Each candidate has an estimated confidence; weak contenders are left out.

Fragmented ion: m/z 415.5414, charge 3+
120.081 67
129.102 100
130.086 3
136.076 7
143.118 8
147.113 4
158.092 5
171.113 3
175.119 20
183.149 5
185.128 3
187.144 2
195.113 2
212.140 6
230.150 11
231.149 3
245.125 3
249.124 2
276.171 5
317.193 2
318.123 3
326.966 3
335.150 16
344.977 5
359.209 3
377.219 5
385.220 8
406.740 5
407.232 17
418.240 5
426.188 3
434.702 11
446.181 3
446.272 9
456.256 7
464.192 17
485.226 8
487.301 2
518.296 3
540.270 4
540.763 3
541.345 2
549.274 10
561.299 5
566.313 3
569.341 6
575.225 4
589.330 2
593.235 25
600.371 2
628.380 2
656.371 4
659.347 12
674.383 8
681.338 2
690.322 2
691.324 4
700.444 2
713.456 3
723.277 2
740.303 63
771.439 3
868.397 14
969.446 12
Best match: FKTKFEEC[+57.0215]R 0.99
Modifications: carbamidomethylation on C8
Elemental formula: C55H85N15O16S
Monoisotopic mass: 1243.6019 Da
Precursor error: +0.3 ppm
Intensity explained: 54%
Bonds covered: 8 of 8
Protein: Ran-specific GTPase-activating protein (RANBP1, P43487)
Location: 151-159
Organism: Homo sapiens
Residues the ladder does not order: none
Peak identities: F immonium 120.08; y1-NH3 158.09; y1 175.12; int(KT-H2O) 212.14; int(KT) 230.15; b2 276.17; y2-NH3 318.12; y2 335.15; b3-H2O 359.21; b3 377.22; y6-NH3++ 426.19; y6++ 434.70; y3-H2O 446.18; y3 464.19; y7++ 485.23; b4-H2O 487.30; y8-H2O++ 540.27; y8-NH3++ 540.76; y8++ 549.27; y4-H2O 575.23; y4 593.24; y5-NH3 723.28; y5 740.30; y6 868.40; y7 969.45

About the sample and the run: The sample material stems from Homo sapiens. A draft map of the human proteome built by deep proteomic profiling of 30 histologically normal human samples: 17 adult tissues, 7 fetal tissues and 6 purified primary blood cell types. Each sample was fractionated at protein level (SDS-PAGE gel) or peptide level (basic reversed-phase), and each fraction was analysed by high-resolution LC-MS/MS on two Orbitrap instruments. The sample: clinical group: histologically normal; time: fetal; material: heart; extract: basic reversed-phase peptide fractionation; method: basic reversed-phase fractionation, LTQ Orbitrap Elite; fraction: 22. The protein sample was treated with trypsin for digestion. Peptide fragmentation: HCD.